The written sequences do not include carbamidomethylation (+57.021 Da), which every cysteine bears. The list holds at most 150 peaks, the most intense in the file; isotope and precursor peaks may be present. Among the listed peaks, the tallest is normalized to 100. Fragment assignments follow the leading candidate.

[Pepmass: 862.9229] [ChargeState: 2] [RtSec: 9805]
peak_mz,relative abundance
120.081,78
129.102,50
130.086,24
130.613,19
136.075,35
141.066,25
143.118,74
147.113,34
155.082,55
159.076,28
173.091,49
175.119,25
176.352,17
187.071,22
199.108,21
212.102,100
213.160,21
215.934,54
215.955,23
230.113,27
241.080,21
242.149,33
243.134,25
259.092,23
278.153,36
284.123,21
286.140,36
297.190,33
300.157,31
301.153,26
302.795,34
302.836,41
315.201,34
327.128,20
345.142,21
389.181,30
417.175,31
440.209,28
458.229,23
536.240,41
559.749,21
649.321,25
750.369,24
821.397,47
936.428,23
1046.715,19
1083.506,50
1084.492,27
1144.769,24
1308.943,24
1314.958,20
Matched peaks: immonium F 120.081, y1-H2O 129.102, y1-NH3 130.086, TG-H2O internal 141.066, y1 147.113, b2-H2O 155.082, TG internal 159.076, b2 173.091, DA internal 187.071, b3-H2O 212.102, b3 230.113, EE-H2O internal 241.080, IE internal 243.134, EE internal 259.092, y2 278.153, GID internal 286.140, IDA internal 300.157, y3-H2O 389.181, b5-H2O 440.209, b5 458.229, y4 536.240, y5 649.321, y6 750.369, y7 821.397, y8 936.428, y9 1083.506
Putative peptide: ATGIDALFDATIEEMK (very strong, 99%)
Modified residues: none; Elemental formula: C75H121N17O27S; Source protein: Phosphopentomutase (deoB, B4EWA2); Protein's organism: Proteus mirabilis; Stretches of unproven order: A1-T2, I4-D5, A6-L7

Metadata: Species listed for the study: Candida albicans and Proteus mirabilis HI4320. Recorded for this sample: strain: HI4320; medium: KBM cell culture medium; treatment: none (unconditioned medium); time: 5 h. The proteins were cleaved with trypsin. Tandem mass spectra were obtained on Q Exactive HF.